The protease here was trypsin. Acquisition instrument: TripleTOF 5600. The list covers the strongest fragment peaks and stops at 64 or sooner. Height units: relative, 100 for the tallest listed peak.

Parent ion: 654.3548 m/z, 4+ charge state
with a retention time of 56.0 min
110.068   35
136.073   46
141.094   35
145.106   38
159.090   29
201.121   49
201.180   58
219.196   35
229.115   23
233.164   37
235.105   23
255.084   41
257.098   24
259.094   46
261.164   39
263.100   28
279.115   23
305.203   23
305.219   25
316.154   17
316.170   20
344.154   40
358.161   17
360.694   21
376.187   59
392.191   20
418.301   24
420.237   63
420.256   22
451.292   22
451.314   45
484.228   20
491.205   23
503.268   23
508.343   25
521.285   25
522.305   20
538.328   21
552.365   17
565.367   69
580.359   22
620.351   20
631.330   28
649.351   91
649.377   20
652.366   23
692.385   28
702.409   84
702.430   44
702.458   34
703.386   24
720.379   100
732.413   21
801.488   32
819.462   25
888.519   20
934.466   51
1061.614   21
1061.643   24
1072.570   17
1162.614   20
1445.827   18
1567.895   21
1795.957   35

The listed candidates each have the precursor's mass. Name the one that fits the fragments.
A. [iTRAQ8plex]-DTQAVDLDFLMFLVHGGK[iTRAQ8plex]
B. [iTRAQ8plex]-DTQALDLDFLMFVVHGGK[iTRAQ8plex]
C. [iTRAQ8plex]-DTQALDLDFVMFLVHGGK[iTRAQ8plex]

Choice A ([iTRAQ8plex]-DTQAVDLDFLMFLVHGGK[iTRAQ8plex]). Totals of matched b and y ions: 14 for A, 10 for B and 11 for C.

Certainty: 0.99
Marked peaks:
mz,ion
720.379,b4
649.351,b3
565.367,y3
420.237,b1
376.187,int LDF
934.466,b6
451.314,y1
702.430,y4
1795.957,y13
801.488,y5
692.385,a4
631.330,b3-H2O
819.462,b5
508.343,y2
521.285,b2
1061.643,y7
503.268,b2-H2O
732.413,y17^3